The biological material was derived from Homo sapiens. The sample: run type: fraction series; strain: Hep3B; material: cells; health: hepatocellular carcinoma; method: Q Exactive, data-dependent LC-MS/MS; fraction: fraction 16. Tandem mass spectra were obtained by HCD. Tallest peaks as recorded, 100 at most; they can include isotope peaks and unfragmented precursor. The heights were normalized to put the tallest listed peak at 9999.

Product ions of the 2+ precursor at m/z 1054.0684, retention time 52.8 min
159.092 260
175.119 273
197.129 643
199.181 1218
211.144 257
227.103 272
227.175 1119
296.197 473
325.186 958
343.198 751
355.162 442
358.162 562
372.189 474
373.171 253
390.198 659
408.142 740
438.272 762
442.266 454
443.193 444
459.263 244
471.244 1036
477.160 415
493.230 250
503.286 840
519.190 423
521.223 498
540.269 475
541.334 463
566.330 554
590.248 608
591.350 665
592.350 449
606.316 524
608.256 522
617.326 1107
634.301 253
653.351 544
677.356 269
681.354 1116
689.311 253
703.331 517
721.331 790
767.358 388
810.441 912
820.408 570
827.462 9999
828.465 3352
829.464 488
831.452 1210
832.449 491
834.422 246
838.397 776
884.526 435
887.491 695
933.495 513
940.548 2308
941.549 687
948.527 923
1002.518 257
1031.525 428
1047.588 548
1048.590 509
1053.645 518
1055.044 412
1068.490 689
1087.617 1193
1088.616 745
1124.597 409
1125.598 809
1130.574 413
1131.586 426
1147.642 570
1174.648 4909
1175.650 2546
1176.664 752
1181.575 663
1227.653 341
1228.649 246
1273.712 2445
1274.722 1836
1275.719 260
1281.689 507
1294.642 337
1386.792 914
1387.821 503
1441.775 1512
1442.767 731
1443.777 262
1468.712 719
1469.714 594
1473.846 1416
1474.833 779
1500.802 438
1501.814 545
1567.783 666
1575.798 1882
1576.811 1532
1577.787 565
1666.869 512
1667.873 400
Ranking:
#1 LIEDYSLVSFIPLNIQDK (confidence 99%)
Molecular formula: C98H155N21O30
Theoretical neutral mass: 2106.1249 Da
Matched intensity: 59%
Bonds covered: 12 of 17
Observed mass: 2106.122 Da
Order not fixed by the main ion series: E3-D4, P12-L13, Q16-K18
Fragment matches:
y3	390.198
y4	503.286
y5	617.326
y7	827.462
y8	940.548
y9	1087.617
y10	1174.648
y11	1273.712
y12	1386.792
y13	1473.846
b2	227.175
b4	471.244
b5	634.301
b6	721.331
b7	834.422
b8	933.495
y3-18	372.189
y3-17	373.171
y7-17	810.441
b6-18	703.331
b9-18	1002.518
a2	199.181
a5	606.316
int(IP)	211.144
int(PLN)	325.186
int(IED)	358.162
int(EDY)	408.142
int(IPLN)	438.272
int(IEDY)	521.223
int(PLNIQ)	566.330
int(PLNIQD)	681.354
y7 M+1	828.465
y7 M+2	829.464
y8 M+1	941.549
y9 M+1	1088.616
y10 M+1	1175.650
y10 M+2	1176.664
y11 M+1	1274.722
y11 M+2	1275.719